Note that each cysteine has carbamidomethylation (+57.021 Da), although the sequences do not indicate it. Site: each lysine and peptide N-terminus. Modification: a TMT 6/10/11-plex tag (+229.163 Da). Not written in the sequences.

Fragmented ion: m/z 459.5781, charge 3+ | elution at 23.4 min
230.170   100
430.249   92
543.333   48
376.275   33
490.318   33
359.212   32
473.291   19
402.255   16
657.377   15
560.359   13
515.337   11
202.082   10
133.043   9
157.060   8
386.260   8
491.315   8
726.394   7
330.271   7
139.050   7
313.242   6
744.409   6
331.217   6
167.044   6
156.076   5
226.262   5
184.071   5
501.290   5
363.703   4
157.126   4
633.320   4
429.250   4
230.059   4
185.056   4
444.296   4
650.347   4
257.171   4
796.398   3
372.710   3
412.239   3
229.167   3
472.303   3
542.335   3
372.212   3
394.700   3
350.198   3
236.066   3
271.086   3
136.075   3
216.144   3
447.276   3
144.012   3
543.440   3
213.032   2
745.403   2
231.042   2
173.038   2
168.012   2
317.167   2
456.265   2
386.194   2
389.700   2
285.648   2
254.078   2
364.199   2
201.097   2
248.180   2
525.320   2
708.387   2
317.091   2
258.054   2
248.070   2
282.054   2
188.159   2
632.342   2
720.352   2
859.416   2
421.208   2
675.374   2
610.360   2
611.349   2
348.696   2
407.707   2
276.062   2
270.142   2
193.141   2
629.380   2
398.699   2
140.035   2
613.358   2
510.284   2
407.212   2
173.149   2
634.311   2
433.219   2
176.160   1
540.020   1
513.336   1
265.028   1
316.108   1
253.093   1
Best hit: EALNSCN(-nh3)K (prob. 0.75)
Neutral mass: 1375.712 Da
Annotated peaks:
| m/z | ion |
|---|---|
| 133.04 | imm C(cam) |
| 184.07 | int NS-H2O |
| 202.08 | int NS |
| 230.06 | int CN(-nh3)-CO |
| 230.17 | tag ion |
| 248.07 | int SC |
| 258.05 | int CN(-nh3) |
| 317.17 | y3++ |
| 331.22 | a1+ |
| 359.21 | b1+ |
| 376.28 | y1+ |
| 402.26 | a2+ |
| 412.24 | b2-H2O+ |
| 430.25 | b2+ |
| 456.27 | y2-NH3+ |
| 473.29 | y2+ |
| 515.34 | a3+ |
| 525.32 | b3-H2O+ |
| 543.33 | b3+ |
| 629.38 | a4+ |
| 633.32 | y3+ |
| 657.38 | b4+ |
| 720.35 | y4+ |
| 726.39 | b5-H2O+ |
| 744.41 | b5+ |

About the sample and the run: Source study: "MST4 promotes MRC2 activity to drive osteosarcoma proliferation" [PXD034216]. Derived from Homo sapiens. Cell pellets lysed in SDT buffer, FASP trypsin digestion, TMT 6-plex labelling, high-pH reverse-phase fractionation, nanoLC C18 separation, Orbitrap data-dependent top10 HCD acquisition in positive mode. Recorded for this sample: strain: SaOS-2; material: osteosarcoma cells; tmt mix: MST4 overexpression and empty vector control, three replicates each. The protein sample was treated with trypsin for digestion. MS instrument: Orbitrap Fusion | fragmentation: HCD.